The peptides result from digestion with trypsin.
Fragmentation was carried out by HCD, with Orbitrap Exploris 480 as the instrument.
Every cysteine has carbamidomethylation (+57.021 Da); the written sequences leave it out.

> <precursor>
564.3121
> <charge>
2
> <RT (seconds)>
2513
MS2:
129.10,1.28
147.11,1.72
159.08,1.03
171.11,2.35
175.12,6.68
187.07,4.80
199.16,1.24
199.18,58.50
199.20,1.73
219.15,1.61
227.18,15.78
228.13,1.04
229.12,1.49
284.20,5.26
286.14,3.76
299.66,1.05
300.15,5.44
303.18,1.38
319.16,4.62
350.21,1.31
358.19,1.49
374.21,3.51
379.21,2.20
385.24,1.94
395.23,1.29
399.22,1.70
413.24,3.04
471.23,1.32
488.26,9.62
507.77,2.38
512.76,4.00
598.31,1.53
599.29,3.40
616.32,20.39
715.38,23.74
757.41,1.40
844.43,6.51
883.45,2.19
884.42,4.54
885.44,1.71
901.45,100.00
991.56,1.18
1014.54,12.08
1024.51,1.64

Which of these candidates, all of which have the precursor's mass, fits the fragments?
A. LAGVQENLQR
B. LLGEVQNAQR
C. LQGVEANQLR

Answer: B (LLGEVQNAQR).

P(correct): 0.99
Explained peaks: 175.12 y1 | 303.18 y2 | 374.21 y3 | 488.26 y4 | 616.32 y5 | 715.38 y6 | 358.19 y6++ | 844.43 y7 | 901.45 y8 | 1014.54 y9 | 507.77 y9++ | 227.18 b2 | 284.20 b3 | 413.24 b4 | 471.23 y4-NH3 | 599.29 y5-NH3 | 883.45 y8-H2O | 884.42 y8-NH3 | 395.23 b4-H2O | 199.18 a2 | 385.24 a4 | 159.08 int. GE-CO | 171.11 int. LG | 187.07 int. GE | 228.13 int. VQ | 229.12 int. EV | 286.14 int. GEV | 300.15 int. LGE | 399.22 int. LGEV